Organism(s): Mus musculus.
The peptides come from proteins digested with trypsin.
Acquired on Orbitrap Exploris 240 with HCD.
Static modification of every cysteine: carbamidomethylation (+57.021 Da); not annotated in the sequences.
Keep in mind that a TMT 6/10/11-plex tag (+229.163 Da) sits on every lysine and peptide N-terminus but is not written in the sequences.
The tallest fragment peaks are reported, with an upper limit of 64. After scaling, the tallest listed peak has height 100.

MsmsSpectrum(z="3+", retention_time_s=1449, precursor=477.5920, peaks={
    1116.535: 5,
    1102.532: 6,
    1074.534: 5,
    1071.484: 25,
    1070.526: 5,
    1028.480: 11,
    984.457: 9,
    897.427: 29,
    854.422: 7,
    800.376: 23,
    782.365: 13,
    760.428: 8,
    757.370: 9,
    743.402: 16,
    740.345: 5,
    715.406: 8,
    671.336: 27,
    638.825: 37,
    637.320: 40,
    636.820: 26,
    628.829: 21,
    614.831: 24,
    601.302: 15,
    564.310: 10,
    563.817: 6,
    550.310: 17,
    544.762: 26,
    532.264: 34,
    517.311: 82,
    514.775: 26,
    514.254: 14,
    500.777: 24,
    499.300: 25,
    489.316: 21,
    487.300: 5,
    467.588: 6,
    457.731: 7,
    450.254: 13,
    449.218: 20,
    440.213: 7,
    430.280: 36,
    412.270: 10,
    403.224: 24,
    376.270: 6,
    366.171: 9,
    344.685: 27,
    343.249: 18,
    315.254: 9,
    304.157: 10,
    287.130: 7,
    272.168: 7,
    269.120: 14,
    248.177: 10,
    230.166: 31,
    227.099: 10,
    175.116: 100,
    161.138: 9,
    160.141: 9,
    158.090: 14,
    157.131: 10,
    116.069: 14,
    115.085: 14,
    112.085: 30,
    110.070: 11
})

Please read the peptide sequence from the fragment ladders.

Precursor m/z 477.5920 at 3+ works out to 1429.754 Da neutral mass.

y ions, from the C-terminus, starting at water plus a proton (19.018):
y1 175.116: +156.098 = R
y2 304.157: +129.041 = E
y3 403.224: +99.067 = V
y4 532.264: +129.040 = E
Intact peptide (MH+) less the final y ion: 898.50 = an open gap

b series, N-terminal residue first, counted from a proton (1.007):
b1 343.249: +342.242 = L/I with the terminal +229.16
b2 430.280: +87.031 = S
b3 517.311: +87.031 = S
b5 743.402: +226.091 = tentatively E + P, order unknown

Given the precursor mass, the b ion at 743.402 and the y ion at 532.264 break bonds that are 156.10 apart: R

Sequence with mass gaps: LSS[226.091]REVER. L = Leu or Ile.

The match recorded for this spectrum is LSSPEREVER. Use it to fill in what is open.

The gap of 226.091 is PE, calculated 226.095.
Its calculated mass is 1429.773 Da, and the precursor gives 1429.754.

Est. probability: 99%
Fragment assignments: 175.116 = y1, 304.157 = y2, 403.224 = y3, 532.264 = y4, 344.685 = y5^2+, 457.731 = y7^2+, 544.762 = y9^2+, 343.249 = b1, 430.280 = b2, 517.311 = b3, 743.402 = b5, 450.254 = b6^2+, 514.775 = b7^2+, 564.310 = b8^2+, 628.829 = b9^2+, 158.090 = y1-17, 287.130 = y2-17, 514.254 = y4-18, 671.336 = y5-17, 800.376 = y6-17, 897.427 = y7-17, 449.218 = y7-17^2+, 984.457 = y8-17, 1071.484 = y9-17, 412.270 = b2-18, 499.300 = b3-18, 315.254 = a1, 489.316 = a3, 715.406 = a5, 227.099 = internal PE, 740.345 = internal PEREVE, 112.085 = immonium R-17, 230.166 = tag ion